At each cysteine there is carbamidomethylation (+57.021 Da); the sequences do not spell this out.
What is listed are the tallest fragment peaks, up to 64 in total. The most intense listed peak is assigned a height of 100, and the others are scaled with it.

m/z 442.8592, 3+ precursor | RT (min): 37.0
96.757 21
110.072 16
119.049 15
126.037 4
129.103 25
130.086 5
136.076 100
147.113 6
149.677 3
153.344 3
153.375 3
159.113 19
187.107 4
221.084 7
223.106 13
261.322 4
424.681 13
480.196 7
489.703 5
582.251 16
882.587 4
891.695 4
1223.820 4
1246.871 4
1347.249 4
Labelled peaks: y1 (147.11); y5 (582.25); y7(2+) (424.68); y1-H2O (129.10); y1-NH3 (130.09); y8-H2O(2+) (480.20); a2 (223.11); int. SV-CO (159.11); int. SV (187.11); imm(H) (110.07); imm(Y) (136.08)
Proposed peptides:
1) YSVEHECTSSK: good, 90%
Modified residues: only the fixed ones; Chemical formula: C54H83N15O22S; Calculated mass: 1325.5558 Da; Matched intensity: 73%; Protein match: Uncharacterized protein (TRIADDRAFT_59873, B3S6N9); Neutral mass: 1325.556 Da; Order not shown by the fragments: Y1-E4, H5-E6, C7-S10

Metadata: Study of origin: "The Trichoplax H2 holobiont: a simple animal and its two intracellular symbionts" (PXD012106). Sample species: Trichoplax sp. H2. Sample conditions: material: whole animals. Protein digestion was performed with trypsin. Fragmentation by HCD; spectra measured on Q Exactive.